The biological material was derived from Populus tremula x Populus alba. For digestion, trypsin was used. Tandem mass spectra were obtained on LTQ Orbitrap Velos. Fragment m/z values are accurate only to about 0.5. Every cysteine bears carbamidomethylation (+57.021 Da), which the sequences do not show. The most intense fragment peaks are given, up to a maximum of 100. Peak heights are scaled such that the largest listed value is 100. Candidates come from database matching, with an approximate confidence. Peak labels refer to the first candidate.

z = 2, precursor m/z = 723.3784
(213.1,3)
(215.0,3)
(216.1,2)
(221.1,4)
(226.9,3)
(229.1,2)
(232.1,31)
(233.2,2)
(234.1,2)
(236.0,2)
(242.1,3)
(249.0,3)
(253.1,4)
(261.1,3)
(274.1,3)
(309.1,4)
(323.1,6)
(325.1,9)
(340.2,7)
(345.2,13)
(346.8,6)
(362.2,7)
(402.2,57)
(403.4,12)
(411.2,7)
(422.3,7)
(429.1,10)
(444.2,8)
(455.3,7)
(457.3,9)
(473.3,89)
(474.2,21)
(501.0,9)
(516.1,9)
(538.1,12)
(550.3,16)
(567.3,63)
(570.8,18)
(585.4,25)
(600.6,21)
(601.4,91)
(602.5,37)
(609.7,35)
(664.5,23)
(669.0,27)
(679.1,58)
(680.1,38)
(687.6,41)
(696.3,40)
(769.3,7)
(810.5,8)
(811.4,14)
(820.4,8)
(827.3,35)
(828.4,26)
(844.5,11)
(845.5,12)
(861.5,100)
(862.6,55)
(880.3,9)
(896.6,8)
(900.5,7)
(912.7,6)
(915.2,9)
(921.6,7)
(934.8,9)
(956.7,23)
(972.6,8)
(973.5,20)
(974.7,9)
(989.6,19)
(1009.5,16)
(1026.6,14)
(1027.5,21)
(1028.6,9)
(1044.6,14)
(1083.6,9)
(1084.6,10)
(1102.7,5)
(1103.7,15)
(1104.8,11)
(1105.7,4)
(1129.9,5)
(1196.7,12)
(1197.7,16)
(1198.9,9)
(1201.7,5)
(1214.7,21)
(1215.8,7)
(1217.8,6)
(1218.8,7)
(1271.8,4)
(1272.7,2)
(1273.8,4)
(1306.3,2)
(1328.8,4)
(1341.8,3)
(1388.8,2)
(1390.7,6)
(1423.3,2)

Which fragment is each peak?
y2 +GR at 232.1, y3 +I at 345.2, y4 +G at 402.2, y5 +A at 473.3, y6 +Q at 601.4, y8 +FL at 861.5, y9 +Q at 989.6, y10 +N at 1103.7, y11 +N at 1217.8, y11^2 at 609.7, b4 at 457.3, b5 +Q at 585.4, b7 +FL at 845.5, b8 +Q at 973.5, b9 +A at 1044.6, b11 +GI at 1214.7, b12 +G at 1271.8, y5-H2O at 455.3, y8-NH3 at 844.5, y9-NH3 at 972.6, b3-H2O at 325.1, b5-H2O at 567.3, b9-H2O at 1026.6, b9-NH3 at 1027.5, b10-H2O at 1083.6, b10-NH3 at 1084.6, b11-H2O at 1196.7, b11-NH3 at 1197.7, y4 M+1 at 403.4, y5 M+1 at 474.2, y6 M+1 at 602.5, y8 M+1 at 862.6, b8 M+1 at 974.7, b9-NH3 M+1 at 1028.6, y10 M+1 at 1104.8, b11 M+1 at 1215.8, b12 M+1 at 1272.7

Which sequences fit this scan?
  EVNNQFLQAGIGR - near certain

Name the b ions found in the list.
b4, b5, b7, b8, b9, b11 and b12.

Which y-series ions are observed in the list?
y2, y3, y4, y5, y6, y8, y9, y10 and y11.